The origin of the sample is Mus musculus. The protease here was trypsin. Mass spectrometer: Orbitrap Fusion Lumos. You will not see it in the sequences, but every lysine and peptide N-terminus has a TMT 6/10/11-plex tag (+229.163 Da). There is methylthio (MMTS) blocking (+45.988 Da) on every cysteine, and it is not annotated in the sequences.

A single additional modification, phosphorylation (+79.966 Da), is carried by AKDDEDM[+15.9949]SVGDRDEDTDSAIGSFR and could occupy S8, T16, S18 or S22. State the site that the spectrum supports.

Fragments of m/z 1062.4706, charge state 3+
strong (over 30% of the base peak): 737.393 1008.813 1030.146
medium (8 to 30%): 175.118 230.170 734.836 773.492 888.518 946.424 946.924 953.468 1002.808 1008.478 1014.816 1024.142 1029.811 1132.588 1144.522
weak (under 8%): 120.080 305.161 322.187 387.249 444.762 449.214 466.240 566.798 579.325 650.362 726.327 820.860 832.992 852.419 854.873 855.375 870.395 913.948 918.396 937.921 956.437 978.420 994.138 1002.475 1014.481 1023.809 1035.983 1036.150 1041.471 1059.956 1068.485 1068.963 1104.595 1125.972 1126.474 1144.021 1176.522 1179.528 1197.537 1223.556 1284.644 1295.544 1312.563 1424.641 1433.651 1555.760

The signal assigned to y13++ at 734.836, y16++ at 870.395 and y9 at 953.468 is compatible with S8 and not with T16. The ion evidence from y13++ at 734.836, y7 at 737.393 and y9 at 953.468 matches a modified S8 and not a modification on S18. For y13++ at 734.836, y7 at 737.393 and y9 at 953.468, S8 gives a match and placement on S22 gives none. S8 is the site: AKDDEDM[+15.9949]S[+79.9663]VGDRDEDTDSAIGSFR.

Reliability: very high, 99%
Peak labels: 120.080: immonium F, 175.118: y1, 230.170: intact tag, 305.161: y2-NH3, 322.187: y2, 387.249: b3++, 444.762: b4++, 449.214: y4-NH3, 466.240: y4, 566.798: b6++, 579.325: y5, 650.362: y6, 726.327: y13-NH3++, 734.836: y13++, 737.393: y7, 773.492: b3, 820.860: y15++, 852.419: y8, 870.395: y16++, 888.518: b4, 953.468: y9, 978.420: y18-H3PO4++, 1029.811: precursor-H3PO4+++, 1068.485: y10, 1104.595: a6, 1132.588: b6, 1179.528: y11-H2O, 1197.537: y11, 1295.544: y12-NH3, 1312.563: y12